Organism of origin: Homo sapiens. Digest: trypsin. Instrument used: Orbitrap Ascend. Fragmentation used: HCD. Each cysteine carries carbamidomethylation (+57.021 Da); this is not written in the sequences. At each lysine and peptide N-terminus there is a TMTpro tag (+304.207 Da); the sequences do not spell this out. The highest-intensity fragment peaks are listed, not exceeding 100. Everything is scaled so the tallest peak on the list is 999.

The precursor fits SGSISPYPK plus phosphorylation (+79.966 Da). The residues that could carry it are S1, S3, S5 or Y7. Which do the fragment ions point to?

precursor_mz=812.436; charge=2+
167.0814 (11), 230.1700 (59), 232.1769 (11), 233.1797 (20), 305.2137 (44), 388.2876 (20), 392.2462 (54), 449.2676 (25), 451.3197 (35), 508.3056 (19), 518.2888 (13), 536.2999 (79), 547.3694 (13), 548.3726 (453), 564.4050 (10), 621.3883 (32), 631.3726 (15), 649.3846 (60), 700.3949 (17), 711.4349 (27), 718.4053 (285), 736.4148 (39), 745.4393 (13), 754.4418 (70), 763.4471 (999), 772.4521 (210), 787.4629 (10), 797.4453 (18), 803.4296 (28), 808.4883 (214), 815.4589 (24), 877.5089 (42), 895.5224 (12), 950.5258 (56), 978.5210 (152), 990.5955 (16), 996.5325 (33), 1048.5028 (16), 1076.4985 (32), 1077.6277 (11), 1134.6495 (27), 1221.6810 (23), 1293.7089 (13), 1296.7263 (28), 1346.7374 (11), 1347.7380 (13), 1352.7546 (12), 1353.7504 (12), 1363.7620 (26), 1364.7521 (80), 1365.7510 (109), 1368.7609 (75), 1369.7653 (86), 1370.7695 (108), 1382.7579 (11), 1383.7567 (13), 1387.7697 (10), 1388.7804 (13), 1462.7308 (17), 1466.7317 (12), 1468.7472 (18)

Site = S5; peptide = SGSIS[Phospho]PYPK. A fit to b3 at 536.2999 and b4 at 649.3846 is obtained with S5 and not with S3. What is seen for y3 at 711.4349 and y4 at 808.4883 fits S5 and does not fit Y7. The signal assigned to b1 at 392.2462, b3 at 536.2999 and b4 at 649.3846 is compatible with S5 and not with S1.

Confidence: secure
Peak identities:
305.2137  whole tag
392.2462  b1
449.2676  b2
451.3197  y1
508.3056  a3
518.2888  b3-H2O
536.2999  b3
548.3726  y2
621.3883  a4
631.3726  b4-H2O
649.3846  b4
711.4349  y3
718.4053  b5-H3PO4
763.4471  prec-H3PO4^2
803.4296  prec-H2O^2
808.4883  y4
815.4589  b6-H3PO4
877.5089  y5-H3PO4
978.5210  b7-H3PO4
990.5955  y6-H3PO4
1048.5028  a7
1076.4985  b7
1077.6277  y7-H3PO4
1134.6495  y8-H3PO4